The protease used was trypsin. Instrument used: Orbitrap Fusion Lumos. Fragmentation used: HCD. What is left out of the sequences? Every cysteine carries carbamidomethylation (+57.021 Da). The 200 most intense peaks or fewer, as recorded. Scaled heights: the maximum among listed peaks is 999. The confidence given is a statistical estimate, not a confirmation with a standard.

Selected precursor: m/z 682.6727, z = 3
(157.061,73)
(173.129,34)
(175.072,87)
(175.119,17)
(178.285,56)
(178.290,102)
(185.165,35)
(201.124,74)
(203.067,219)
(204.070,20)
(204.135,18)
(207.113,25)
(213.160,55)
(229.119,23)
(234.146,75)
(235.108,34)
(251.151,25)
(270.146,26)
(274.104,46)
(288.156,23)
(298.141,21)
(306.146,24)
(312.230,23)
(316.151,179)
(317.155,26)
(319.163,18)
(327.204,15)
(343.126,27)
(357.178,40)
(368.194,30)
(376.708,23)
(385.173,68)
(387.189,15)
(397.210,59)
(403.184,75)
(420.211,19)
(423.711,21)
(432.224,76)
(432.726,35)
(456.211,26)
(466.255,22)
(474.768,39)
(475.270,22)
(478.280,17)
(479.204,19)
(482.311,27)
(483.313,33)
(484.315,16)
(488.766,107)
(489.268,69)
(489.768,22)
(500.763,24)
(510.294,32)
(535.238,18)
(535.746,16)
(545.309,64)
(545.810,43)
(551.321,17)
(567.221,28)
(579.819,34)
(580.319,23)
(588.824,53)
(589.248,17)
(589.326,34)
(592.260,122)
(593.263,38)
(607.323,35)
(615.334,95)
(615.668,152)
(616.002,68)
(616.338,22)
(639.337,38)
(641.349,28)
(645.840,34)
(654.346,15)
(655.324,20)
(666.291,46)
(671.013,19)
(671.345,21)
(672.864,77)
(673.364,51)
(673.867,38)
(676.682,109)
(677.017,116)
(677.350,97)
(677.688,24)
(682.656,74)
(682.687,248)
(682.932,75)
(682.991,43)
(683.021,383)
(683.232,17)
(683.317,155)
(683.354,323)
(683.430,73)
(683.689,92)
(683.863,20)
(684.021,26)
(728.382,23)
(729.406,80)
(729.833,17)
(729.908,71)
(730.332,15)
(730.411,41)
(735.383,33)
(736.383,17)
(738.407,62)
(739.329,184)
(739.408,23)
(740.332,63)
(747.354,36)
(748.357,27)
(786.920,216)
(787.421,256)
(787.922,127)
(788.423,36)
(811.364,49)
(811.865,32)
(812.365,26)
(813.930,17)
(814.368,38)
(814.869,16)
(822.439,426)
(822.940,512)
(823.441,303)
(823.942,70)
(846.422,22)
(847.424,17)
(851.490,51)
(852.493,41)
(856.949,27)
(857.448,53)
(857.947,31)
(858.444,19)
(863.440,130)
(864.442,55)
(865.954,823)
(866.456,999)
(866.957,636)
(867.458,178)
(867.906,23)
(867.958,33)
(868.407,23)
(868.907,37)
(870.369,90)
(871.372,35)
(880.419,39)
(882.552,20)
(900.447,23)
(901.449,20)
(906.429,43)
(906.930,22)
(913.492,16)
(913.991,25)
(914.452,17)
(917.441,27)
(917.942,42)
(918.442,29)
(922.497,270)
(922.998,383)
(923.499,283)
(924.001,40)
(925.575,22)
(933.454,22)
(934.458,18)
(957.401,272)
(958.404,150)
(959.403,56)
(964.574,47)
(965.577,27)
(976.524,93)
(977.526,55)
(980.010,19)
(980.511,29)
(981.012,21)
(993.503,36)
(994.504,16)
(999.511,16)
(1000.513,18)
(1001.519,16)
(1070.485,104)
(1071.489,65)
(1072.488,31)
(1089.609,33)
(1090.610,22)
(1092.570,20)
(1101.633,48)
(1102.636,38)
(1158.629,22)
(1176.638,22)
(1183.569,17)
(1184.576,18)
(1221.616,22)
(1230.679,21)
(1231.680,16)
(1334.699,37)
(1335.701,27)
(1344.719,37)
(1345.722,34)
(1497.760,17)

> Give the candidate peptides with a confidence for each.
LHNIEQQLLSMFGDTDGK (0.99)

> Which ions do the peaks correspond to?
204.135 -> y2 | 319.163 -> y3 | 420.211 -> y4 | 535.238 -> y5 | 592.260 -> y6 | 739.329 -> y7 | 870.369 -> y8 | 957.401 -> y9 | 479.204 -> y9²⁺ | 1070.485 -> y10 | 1183.569 -> y11 | 251.151 -> b2 | 478.280 -> b4 | 607.323 -> b5 | 735.383 -> b6 | 368.194 -> b6²⁺ | 863.440 -> b7 | 432.224 -> b7²⁺ | 976.524 -> b8 | 488.766 -> b8²⁺ | 1089.609 -> b9 | 545.309 -> b9²⁺ | 1176.638 -> b10 | 588.824 -> b10²⁺ | 654.346 -> b11²⁺ | 403.184 -> y4-NH3 | 423.711 -> b7-NH3²⁺ | 1158.629 -> b10-H2O | 579.819 -> b10-H2O²⁺ | 432.726 -> b7²⁺ 13C | 489.268 -> b8²⁺ 13C | 489.768 -> b8²⁺ 13C2 | 545.810 -> b9²⁺ 13C | 580.319 -> b10-H2O²⁺ 13C | 589.326 -> b10²⁺ 13C | 593.263 -> y6 13C | 736.383 -> b6 13C | 740.332 -> y7 13C | 864.442 -> b7 13C | 871.372 -> y8 13C | 958.404 -> y9 13C | 959.403 -> y9 13C2 | 977.526 -> b8 13C | 1071.489 -> y10 13C | 1072.488 -> y10 13C2 | 1090.610 -> b9 13C | 1184.576 -> y11 13C
Apparently also in the isolation window: SDLSADINEHLIVELYSK [z=3] - 203.067 -> b2 | 234.146 -> y2 | 316.151 -> b3 | 397.210 -> y3 | 510.294 -> y4 | 589.248 -> b6 | 639.337 -> y5 | 738.407 -> y6 | 851.490 -> y7 | 964.574 -> y8 | 1101.633 -> y9 | 1230.679 -> y10 | 1344.719 -> y11